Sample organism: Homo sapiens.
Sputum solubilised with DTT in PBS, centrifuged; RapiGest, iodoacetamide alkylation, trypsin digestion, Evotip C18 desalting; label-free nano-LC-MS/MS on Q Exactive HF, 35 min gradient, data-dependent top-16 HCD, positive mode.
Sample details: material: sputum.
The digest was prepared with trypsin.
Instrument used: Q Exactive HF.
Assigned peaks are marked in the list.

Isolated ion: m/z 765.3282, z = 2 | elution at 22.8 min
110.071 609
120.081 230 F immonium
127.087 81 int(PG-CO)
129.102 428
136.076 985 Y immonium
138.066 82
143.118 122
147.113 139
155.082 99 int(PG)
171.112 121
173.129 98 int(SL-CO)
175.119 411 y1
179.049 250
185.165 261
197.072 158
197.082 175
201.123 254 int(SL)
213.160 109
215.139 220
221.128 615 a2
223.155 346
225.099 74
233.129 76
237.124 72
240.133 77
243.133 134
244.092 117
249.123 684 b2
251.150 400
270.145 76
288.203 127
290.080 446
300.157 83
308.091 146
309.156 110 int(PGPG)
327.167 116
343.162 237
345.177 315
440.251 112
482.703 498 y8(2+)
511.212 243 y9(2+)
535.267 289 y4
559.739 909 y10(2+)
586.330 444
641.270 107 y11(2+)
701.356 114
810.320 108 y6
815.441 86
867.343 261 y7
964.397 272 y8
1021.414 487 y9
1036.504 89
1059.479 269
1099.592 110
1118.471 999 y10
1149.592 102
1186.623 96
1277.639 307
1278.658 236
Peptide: TFYPGPGC(+57.02)DSLC(+57.02)R
Confidence: confident
Modified residues: carbamidomethylation on C8 and carbamidomethylation on C12 | Elemental formula: C65H96N18O21S2 | Monoisotopic mass: 1528.6439 Da | Precursor error: -1.3 ppm | Explained intensity: 51% | Cleavages seen: 8 of 12 | Protein match: IgGFc-binding protein (FCGBP, Q9Y6R7) | Taxon: Homo sapiens | Observed mass: 1528.642 Da | Specificity: one end was not made by the enzyme